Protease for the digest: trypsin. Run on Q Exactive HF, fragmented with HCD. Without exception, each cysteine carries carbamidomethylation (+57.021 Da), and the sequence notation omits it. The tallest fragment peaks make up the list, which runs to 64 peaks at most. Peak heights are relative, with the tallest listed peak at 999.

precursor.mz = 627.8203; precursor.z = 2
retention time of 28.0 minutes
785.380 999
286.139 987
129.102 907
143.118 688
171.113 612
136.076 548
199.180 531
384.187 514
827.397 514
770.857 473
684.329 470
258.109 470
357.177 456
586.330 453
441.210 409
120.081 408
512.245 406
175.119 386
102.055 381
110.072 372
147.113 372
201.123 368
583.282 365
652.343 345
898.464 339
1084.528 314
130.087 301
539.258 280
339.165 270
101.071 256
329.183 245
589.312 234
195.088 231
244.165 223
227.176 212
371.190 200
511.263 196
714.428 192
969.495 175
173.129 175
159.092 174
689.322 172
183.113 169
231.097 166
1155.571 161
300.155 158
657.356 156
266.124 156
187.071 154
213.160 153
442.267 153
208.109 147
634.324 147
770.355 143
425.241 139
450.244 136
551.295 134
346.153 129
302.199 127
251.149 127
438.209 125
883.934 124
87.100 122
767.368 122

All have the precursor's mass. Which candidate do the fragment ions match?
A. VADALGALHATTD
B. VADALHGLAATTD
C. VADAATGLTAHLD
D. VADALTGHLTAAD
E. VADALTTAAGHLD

Answer: E

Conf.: very high, 99%
Explained peaks: imm(H) (110.07) | a2 (143.12) | b2 (171.11) | ADA internal (258.11) | AGH internal (266.12) | b3 (286.14) | DAL internal (300.16) | a4 (329.18) | b4-H2O (339.17) | b4 (357.18) | ADAL internal (371.19) | y3 (384.19) | y4 (441.21) | y5 (512.25) | y6 (583.28) | y7 (684.33) | y8-H2O (767.37) | y8 (785.38) | y9 (898.46) | y10 (969.50) | y11 (1084.53) | y12 (1155.57)